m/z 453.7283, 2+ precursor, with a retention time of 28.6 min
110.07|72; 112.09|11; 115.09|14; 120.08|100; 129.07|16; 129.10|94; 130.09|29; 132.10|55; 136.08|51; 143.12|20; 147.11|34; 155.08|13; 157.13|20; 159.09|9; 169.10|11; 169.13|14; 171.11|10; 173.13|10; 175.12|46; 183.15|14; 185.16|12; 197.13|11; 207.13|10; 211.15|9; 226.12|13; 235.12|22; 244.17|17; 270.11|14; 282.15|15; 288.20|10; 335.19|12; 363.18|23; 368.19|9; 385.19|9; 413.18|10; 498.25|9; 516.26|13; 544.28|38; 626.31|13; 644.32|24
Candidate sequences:
  GAPHPPSML: high, 98%
Chemical formula: C40H63N11O11S | Intensity explained: 31% | Backbone bonds with an ion: 5 of 8 | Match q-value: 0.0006 | Specificity: one end was not made by the enzyme | Order taken from the database: G1-A2, P5-S7
Interpreted peaks:
mz,ion
132.10,y1
544.28,y5
129.07,b2
226.12,b3
363.18,b4
644.32,b7
626.31,b7-H2O
335.19,a4
282.15,int. PPS
516.26,int. PHPPS
110.07,Imm-H

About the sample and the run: Enzymatic digestion was performed using trypsin. Fragmentation type: HCD.